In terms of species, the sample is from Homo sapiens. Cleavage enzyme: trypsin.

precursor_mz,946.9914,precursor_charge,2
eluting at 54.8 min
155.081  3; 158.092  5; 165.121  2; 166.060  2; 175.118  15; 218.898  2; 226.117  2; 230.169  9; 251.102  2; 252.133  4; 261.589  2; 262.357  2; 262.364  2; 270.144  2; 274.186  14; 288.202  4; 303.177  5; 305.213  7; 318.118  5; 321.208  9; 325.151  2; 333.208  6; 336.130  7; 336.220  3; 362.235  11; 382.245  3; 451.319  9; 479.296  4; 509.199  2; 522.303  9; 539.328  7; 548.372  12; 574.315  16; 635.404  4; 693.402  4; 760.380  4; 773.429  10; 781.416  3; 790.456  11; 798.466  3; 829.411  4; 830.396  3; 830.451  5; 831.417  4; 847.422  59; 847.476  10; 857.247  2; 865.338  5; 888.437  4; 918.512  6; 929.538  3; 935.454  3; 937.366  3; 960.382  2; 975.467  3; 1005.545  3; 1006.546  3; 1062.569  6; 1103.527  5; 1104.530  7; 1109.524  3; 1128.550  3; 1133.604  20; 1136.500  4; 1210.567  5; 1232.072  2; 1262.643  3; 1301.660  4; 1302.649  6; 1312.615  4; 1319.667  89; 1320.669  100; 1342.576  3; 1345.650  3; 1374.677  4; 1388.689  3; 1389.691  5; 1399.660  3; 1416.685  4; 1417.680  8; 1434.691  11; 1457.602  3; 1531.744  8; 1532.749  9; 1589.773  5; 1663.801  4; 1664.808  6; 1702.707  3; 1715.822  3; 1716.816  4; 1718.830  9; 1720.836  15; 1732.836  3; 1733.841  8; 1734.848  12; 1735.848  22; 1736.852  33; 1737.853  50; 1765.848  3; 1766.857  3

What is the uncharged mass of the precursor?
First m/z − 1.00728, then × 2: 1891.968 Da.

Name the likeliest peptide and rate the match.
#1 (+304.21)-GPN(+0.98)GEAGSAGPPGPPGLR [99%]

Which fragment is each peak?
{"158.09": "y1-NH3", "175.12": "y1", "226.12": "internal-AGP", "252.13": "internal-GPP", "288.20": "y2", "305.21": "intact tag", "362.24": "b1", "522.30": "y5-NH3", "539.33": "y5", "574.32": "b3", "693.40": "y7", "760.38": "b5", "773.43": "y8-NH3", "790.46": "y8", "830.45": "y9-NH3", "831.42": "b6", "847.48": "y9", "888.44": "b7", "918.51": "y10", "975.47": "b8", "1005.55": "y11", "1006.55": "y11 iso1", "1062.57": "y12", "1103.53": "b10", "1104.53": "b10 iso1", "1133.60": "y13", "1262.64": "y14", "1301.66": "y15-H2O", "1302.65": "y15-NH3", "1319.67": "y15", "1320.67": "y15 iso1", "1416.69": "y16-H2O", "1434.69": "y16", "1531.74": "y17", "1532.75": "y17 iso1"}